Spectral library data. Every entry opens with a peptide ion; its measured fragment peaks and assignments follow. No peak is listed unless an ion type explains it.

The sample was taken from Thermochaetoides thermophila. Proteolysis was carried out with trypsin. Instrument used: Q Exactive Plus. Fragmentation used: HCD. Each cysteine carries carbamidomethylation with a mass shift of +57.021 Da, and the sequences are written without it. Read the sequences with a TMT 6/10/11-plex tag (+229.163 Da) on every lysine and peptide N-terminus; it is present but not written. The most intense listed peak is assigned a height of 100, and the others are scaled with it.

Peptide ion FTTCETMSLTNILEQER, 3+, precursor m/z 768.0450
104.053 23 imm M
120.081 16 imm F
133.043 12 imm C(cam)
175.119 27 y(1)
216.098 11 int. TN
230.170 34 tag ion
432.218 22 y(3)
478.285 12 b(2)
561.261 43 y(4)
579.333 37 b(3)
674.344 92 y(5)
739.363 40 b(4)
787.430 32 y(6)
840.410 13 a(5)
868.406 86 b(5)
901.473 62 y(7)
951.443 43 b(6)-H2O
969.453 89 b(6)
1002.520 100 y(8)
1100.491 26 b(7)
1115.604 26 y(9)
1169.515 40 b(8)-H2O
1185.618 14 y(10)-NH3
1187.524 24 b(8)
1202.636 40 y(10)
1333.676 12 y(11)
Confidence in the match: 0.99

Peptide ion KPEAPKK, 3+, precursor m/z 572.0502
230.170 63 tag ion
294.217 21 b(1)²⁺
376.275 18 y(1)
415.797 22 y(3)²⁺
451.315 50 y(4)²⁺
559.432 16 a(1)
564.363 100 y(6)²⁺
587.427 77 b(1)
813.524 34 b(3)
830.586 22 y(3)
884.563 19 b(4)
1127.719 47 y(6)
Confidence in the match: 0.90

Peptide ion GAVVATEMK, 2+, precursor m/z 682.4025
230.170 100 tag ion
287.191 20 b(1)
330.234 17 a(2)
358.227 50 b(2)
376.275 52 y(1)
429.300 21 a(3)
457.296 87 b(3)
507.315 48 y(2)
556.364 69 b(4)
627.402 39 b(5)
636.359 17 y(3)
673.400 21 precursor-H2O²⁺
728.445 21 b(6)
737.404 51 y(4)
808.442 96 y(5)
839.482 13 b(7)-H2O
857.492 54 b(7)
907.509 70 y(6)
988.529 26 b(8)
1006.575 41 y(7)
1077.612 21 y(8)
Confidence in the match: 0.99

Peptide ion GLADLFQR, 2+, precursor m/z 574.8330
120.081 20 imm F
158.092 4 y(1)-NH3
175.119 28 y(1)
230.170 15 tag ion
276.134 4 int. FQ
286.150 11 y(2)-NH3
287.191 5 b(1)
303.177 3 y(2)
372.280 5 a(2)
400.275 7 b(2)
433.218 4 y(3)-NH3
450.245 3 y(3)
471.314 6 b(3)
563.329 68 y(4)
565.829 4 precursor-H2O²⁺
566.324 4 precursor-NH3²⁺
586.338 100 b(4)
671.427 3 a(5)
678.358 5 y(5)
699.423 47 b(5)
749.393 9 y(6)
818.496 7 a(6)
846.492 26 b(6)
862.477 4 y(7)
946.557 3 a(7)
974.549 10 b(7)
Confidence in the match: 0.99